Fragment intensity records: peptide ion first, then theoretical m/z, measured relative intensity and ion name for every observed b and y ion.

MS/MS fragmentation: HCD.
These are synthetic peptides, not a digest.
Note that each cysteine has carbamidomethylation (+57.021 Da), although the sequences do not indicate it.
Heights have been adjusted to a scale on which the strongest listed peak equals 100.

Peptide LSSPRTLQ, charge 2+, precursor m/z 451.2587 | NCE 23
[
- 201.123 (42) <b2>
- 288.155 (6) <b3>
- 307.685 (48) <y5 2+>
- 351.201 (88) <y6 2+>
- 361.208 (4) <y3>
- 394.717 (2) <y7 2+>
- 517.309 (12) <y4>
- 614.362 (98) <y5>
- 701.394 (100) <y6>
- 788.426 (56) <y7>
]

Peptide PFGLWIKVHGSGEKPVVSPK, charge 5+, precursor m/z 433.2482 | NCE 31
[
- 147.113 (42) <y1>
- 244.166 (100) <y2>
- 245.128 (47) <b2>
- 302.150 (60) <b3>
- 313.697 (45) <y6 2+>
- 331.198 (61) <y3>
- 360.211 (15) <b9 3+>
- 407.891 (8) <y12 3+>
- 408.229 (8) <b11 3+>
- 415.234 (46) <b4>
- 430.266 (47) <y4>
- 470.251 (7) <b13 3+>
- 470.777 (11) <y9 2+>
- 471.284 (11) <b8 2+>
- 483.612 (12) <y14 3+>
- 512.949 (7) <b14 3+>
- 514.293 (13) <y10 2+>
- 521.307 (24) <y15 3+>
- 529.334 (25) <y5>
- 539.813 (5) <b9 2+>
- 542.803 (22) <y11 2+>
- 568.324 (8) <b10 2+>
- 578.323 (4) <b16 3+>
- 583.333 (20) <y16 3+>
- 601.313 (28) <b5>
- 611.333 (36) <y12 2+>
- 611.840 (20) <b11 2+>
- 626.387 (74) <y6>
- 640.035 (7) <y18 3+>
- 640.356 (25) <b18 3+>
- 660.867 (21) <y13 2+>
- 704.872 (13) <b13 2+>
- 714.397 (7) <b6>
- 724.915 (19) <y14 2+>
- 754.482 (5) <y7>
- 781.457 (14) <y15 2+>
]

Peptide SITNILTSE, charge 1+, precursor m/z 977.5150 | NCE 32
[
- 201.123 (42) <b2>
- 235.092 (13) <y2>
- 302.171 (18) <b3>
- 336.140 (12) <y3>
- 416.214 (82) <b4>
- 449.224 (9) <y4>
- 529.298 (100) <b5>
- 562.308 (5) <y5>
- 642.382 (9) <b6>
- 743.430 (7) <b7>
]

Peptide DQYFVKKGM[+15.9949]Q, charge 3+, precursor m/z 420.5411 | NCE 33
[
- 147.076 (100) <y1>
- 244.093 (77) <b2>
- 294.112 (6) <y2>
- 304.165 (8) <y5 2+>
- 351.133 (5) <y3>
- 353.699 (27) <y6 2+>
- 407.156 (11) <b3>
- 427.234 (74) <y7 2+>
- 479.228 (34) <y4>
- 508.765 (74) <y8 2+>
- 572.795 (18) <y9 2+>
- 607.323 (65) <y5>
- 706.392 (58) <y6>
- 853.460 (18) <y7>
]

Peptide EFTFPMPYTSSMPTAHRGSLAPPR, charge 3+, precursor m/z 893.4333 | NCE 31
[
- 175.119 (6) <y1>
- 277.118 (10) <b2>
- 369.224 (7) <y3>
- 378.166 (9) <b3>
- 525.234 (2) <b4>
- 531.302 (2) <y10 2+>
- 630.352 (7) <y12 2+>
- 695.872 (3) <y13 2+>
- 697.399 (3) <y7>
- 739.388 (9) <y14 2+>
- 782.904 (10) <y15 2+>
- 833.428 (18) <y16 2+>
- 914.960 (10) <y17 2+>
- 963.486 (74) <y18 2+>
- 1029.006 (12) <y19 2+>
- 1077.533 (100) <y20 2+>
- 1151.067 (8) <y21 2+>
- 1201.591 (7) <y22 2+>
]

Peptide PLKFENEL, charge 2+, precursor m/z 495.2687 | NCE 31
[
- 132.102 (100) <y1>
- 211.144 (44) <b2>
- 261.145 (8) <y2>
- 339.239 (31) <b3>
- 365.200 (11) <b6 2+>
- 429.721 (51) <b7 2+>
- 486.307 (25) <b4>
- 615.350 (58) <b5>
- 651.298 (13) <y5>
- 729.393 (38) <b6>
- 779.393 (75) <y6>
- 858.436 (55) <b7>
- 892.477 (68) <y7>
]

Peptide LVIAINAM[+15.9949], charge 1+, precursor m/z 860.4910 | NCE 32
[
- 166.053 (29) <y1>
- 213.160 (50) <b2>
- 237.090 (36) <y2>
- 326.244 (66) <b3>
- 351.133 (32) <y3>
- 397.281 (100) <b4>
- 464.217 (15) <y4>
- 510.365 (11) <b5>
- 535.254 (7) <y5>
- 624.408 (4) <b6>
- 648.339 (5) <y6>
- 695.445 (9) <b7>
]

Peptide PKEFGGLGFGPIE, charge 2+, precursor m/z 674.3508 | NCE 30
[
- 148.060 (37) <y1>
- 226.155 (33) <b2>
- 261.145 (15) <y2>
- 355.198 (18) <b3>
- 358.197 (86) <y3>
- 393.711 (1) <b8 2+>
- 415.219 (76) <y4>
- 467.245 (1) <b9 2+>
- 495.756 (18) <b10 2+>
- 502.266 (16) <b4>
- 544.282 (32) <b11 2+>
- 559.287 (11) <b5>
- 562.287 (13) <y5>
- 600.824 (18) <b12 2+>
- 616.309 (15) <b6>
- 619.309 (22) <y6>
- 729.393 (43) <b7>
- 732.393 (4) <y7>
- 786.414 (27) <b8>
- 789.414 (3) <y8>
- 846.436 (8) <y9>
- 933.483 (51) <b9>
- 990.504 (100) <b10>
- 993.504 (3) <y10>
- 1087.557 (8) <b11>
- 1122.547 (1) <y11>
- 1200.641 (14) <b12>
- 1250.642 (4) <y12>
]

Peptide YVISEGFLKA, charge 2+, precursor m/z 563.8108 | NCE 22
[
- 218.150 (6) <y2>
- 263.139 (61) <b2>
- 331.234 (1) <y3>
- 376.223 (9) <b3>
- 432.745 (8) <y8 2+>
- 463.255 (2) <b4>
- 519.287 (8) <b9 2+>
- 535.324 (7) <y5>
- 592.298 (2) <b5>
- 664.366 (6) <y6>
- 751.398 (33) <y7>
- 796.388 (3) <b7>
- 864.483 (100) <y8>
- 909.472 (7) <b8>
- 963.551 (5) <y9>
]

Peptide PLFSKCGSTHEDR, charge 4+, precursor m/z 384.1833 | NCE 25
[
- 175.119 (9) <y1>
- 211.144 (19) <b2>
- 278.627 (11) <y4 2+>
- 290.146 (12) <y2>
- 321.131 (8) <y8 3+>
- 329.151 (5) <y5 2+>
- 358.213 (5) <b3>
- 363.830 (6) <y9 3+>
- 367.189 (2) <b6 2+>
- 372.515 (2) <b10 3+>
- 372.667 (4) <y6 2+>
- 392.840 (14) <y10 3+>
- 401.178 (29) <y7 2+>
- 419.188 (31) <y3>
- 441.863 (100) <y11 3+>
- 445.245 (4) <b4>
- 479.558 (61) <y12 3+>
- 481.193 (46) <y8 2+>
- 545.241 (16) <y9 2+>
- 556.247 (11) <y4>
- 573.340 (2) <b5>
- 588.757 (50) <y10 2+>
- 657.295 (6) <y5>
- 662.291 (19) <y11 2+>
- 744.327 (4) <y6>
- 801.349 (8) <y7>
- 961.379 (10) <y8>
]